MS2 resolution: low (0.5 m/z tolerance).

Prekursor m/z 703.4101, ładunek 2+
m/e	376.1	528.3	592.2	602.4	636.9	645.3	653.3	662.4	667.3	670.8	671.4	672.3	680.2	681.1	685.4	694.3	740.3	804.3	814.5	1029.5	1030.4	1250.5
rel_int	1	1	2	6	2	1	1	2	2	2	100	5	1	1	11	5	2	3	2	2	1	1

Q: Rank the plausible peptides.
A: (tmt)-M(ox)TNPDLLK(tmt) (confidence 98%)

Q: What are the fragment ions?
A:
592.2	b(3)
602.4	y(3)
671.4	b(4)-H2O
694.3	precursor-H2O^2
804.3	b(5)
814.5	y(5)

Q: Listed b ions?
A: b3 and b5.

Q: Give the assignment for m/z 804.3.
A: m/z 804.3, ion b(5), the first 5 residues (MTNPD), charge 1+.